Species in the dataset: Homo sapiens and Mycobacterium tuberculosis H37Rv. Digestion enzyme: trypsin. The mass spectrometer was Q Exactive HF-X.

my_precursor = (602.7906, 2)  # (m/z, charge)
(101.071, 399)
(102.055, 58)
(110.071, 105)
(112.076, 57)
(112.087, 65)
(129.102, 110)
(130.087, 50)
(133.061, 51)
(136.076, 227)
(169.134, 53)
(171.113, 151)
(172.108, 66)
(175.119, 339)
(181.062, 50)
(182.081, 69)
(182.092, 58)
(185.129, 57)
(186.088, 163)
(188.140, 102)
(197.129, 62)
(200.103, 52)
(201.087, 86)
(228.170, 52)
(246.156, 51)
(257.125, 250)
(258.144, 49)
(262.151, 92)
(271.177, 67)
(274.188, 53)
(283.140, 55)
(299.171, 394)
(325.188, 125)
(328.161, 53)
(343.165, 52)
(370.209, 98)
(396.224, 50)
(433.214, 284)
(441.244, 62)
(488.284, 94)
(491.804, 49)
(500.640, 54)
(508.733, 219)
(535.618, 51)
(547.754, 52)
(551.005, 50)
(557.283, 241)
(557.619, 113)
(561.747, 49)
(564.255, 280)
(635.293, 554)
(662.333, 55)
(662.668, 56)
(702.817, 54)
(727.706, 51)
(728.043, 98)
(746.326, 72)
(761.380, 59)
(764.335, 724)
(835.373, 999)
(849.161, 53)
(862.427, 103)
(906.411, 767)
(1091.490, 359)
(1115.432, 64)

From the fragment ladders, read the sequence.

For precursor m/z 602.7906 and charge 2+: neutral mass 1203.567 Da.

y ions read from the C-terminal end; the starting point is water plus a proton (19.018):
y1 175.119: +156.101 = R
y2 262.151: +87.032 = S
y4 433.214: +171.063 = a gap, perhaps G + N
y5 564.255: +131.041 = M
y6 635.293: +71.038 = A
y7 764.335: +129.042 = E
y8 835.373: +71.038 = A
y9 906.411: +71.038 = A
y11 1091.490: +185.079 = a gap, perhaps A + N, or G + Q
From: last y ion; to: whole peptide (MH+); difference: 113.08 = L/I

Stepping through the b ions from the N-terminus, beginning from a proton (1.007):
b2 171.113: +170.106 = a gap, perhaps A + V, or G + L/I
b3 299.171: +128.058 = Q
b4 370.209: +71.038 = A
b5 441.244: +71.035 = A

The complement of y 1091.490 lies 57.02 from b 171.113: G

Putting the steps together: LGQAAEAM(171.063 Da)SR. This is not a full sequence. Any L could be I.

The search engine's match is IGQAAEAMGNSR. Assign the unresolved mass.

171.063 Da is GN, whose residues add up to 171.064.
Calculated mass 1203.567 Da; observed 1203.567 Da.

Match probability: 0.99
Assigned peaks: [(175.119, "y1+"), (262.151, "y2+"), (433.214, "y4+"), (564.255, "y5+"), (635.293, "y6+"), (764.335, "y7+"), (835.373, "y8+"), (906.411, "y9+"), (1091.490, "y11+"), (171.113, "b2+"), (299.171, "b3+"), (370.209, "b4+"), (441.244, "b5+"), (746.326, "y7-H2O+"), (508.733, "y10-H2O++"), (271.177, "a3+"), (172.108, "int(QA-CO)"), (186.088, "int(GQ)"), (200.103, "int(QA)"), (201.087, "int(AE)"), (257.125, "int(GQA)"), (328.161, "int(GQAA)"), (101.071, "imm(Q)"), (102.055, "imm(E)"), (112.087, "imm(R-NH3)")]